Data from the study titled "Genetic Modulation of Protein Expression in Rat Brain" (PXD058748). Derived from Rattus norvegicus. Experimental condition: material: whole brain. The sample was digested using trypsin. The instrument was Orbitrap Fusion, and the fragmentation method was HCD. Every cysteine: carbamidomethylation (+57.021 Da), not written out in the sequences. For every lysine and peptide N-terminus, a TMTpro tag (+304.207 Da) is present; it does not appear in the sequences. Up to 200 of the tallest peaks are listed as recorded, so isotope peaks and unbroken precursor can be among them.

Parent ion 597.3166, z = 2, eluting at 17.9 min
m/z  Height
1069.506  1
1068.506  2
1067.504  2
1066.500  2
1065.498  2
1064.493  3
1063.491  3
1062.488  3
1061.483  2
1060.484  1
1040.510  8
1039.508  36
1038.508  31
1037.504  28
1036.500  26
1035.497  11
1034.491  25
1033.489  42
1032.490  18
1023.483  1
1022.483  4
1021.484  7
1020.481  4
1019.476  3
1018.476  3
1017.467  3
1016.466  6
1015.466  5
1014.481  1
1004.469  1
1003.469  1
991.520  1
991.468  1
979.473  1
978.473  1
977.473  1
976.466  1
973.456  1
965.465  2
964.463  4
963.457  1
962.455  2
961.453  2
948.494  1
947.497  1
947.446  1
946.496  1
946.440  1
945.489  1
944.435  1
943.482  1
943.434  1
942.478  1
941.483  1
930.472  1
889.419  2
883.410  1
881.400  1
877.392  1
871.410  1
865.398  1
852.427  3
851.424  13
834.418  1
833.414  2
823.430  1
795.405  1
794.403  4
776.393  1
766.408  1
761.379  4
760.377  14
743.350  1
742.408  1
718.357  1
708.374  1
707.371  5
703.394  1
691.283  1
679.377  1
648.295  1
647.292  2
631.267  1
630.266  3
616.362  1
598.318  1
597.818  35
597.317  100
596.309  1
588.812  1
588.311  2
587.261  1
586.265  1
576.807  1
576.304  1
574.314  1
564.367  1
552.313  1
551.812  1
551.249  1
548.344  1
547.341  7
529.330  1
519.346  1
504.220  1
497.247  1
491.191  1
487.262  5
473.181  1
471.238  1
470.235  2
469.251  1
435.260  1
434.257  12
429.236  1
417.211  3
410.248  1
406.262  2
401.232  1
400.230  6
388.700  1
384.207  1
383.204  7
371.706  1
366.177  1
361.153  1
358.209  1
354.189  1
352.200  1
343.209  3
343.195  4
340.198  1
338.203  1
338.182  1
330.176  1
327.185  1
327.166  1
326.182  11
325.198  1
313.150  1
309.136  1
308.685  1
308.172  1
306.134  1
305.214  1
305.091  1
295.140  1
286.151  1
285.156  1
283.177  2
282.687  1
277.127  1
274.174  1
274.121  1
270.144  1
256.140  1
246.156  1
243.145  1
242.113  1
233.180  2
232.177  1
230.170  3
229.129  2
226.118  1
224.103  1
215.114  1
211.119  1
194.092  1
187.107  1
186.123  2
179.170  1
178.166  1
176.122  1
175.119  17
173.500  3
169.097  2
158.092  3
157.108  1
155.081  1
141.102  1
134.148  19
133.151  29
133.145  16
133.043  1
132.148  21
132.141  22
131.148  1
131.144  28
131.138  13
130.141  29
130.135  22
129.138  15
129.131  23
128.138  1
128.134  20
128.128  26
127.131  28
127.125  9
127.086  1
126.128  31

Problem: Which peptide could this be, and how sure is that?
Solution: ELCSGPAR [0.99]

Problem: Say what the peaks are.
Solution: reporter = 126.128, reporter = 127.125, reporter = 127.131, reporter = 128.128, reporter = 128.134, reporter = 128.138, reporter = 129.131, reporter = 129.138, reporter = 130.135, reporter = 130.141, reporter = 131.138, reporter = 131.144, reporter = 131.148, reporter = 132.141, reporter = 132.148, immonium C(cam) = 133.043, reporter = 133.145, reporter = 133.151, reporter = 134.148, y1-H2O = 157.108, y1-NH3 = 158.092, y1 = 175.119, y1 M+1 = 176.122, int(SGP-H2O) = 224.103, int(GPA) = 226.118, y2-NH3 = 229.129, int(SGP) = 242.113, y2 = 246.156, int(CSG) = 305.091, intact tag = 305.214, int(SGPA) = 313.150, y3-H2O = 325.198, y3-NH3 = 326.182, y3-NH3 M+1 = 327.185, y3 = 343.209, int(LCS) = 361.153, y4-NH3 = 383.204, y4-NH3 M+1 = 384.207, y4 = 400.230, y4 M+1 = 401.232, a1 = 406.262, b1 = 434.257, b1 M+1 = 435.260, y5-H2O = 469.251, y5-NH3 = 470.235, y5-NH3 M+1 = 471.238, y5 = 487.262, a2 = 519.346, b2-H2O = 529.330, b2 = 547.341, b2 M+1 = 548.344, precursor-H2O++ = 588.311, precursor-H2O++ M+1 = 588.812, precursor++ = 597.317, precursor++ M+1 = 597.818, precursor++ M+2 = 598.318, y6-NH3 = 630.266, y6-NH3 M+1 = 631.267, y6 = 647.292, y6 M+1 = 648.295, a3 = 679.377, b3 = 707.371, b3 M+1 = 708.374, y7-NH3 = 743.350, y7 = 760.377, y7 M+1 = 761.379, a4 = 766.408, b4-H2O = 776.393, b4 = 794.403, b4 M+1 = 795.405, a5 = 823.430, b5-H2O = 833.414, b5-H2O M+1 = 834.418, b5 = 851.424, b5 M+1 = 852.427, b6-H2O = 930.472

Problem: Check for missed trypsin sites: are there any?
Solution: Missed sites: 0.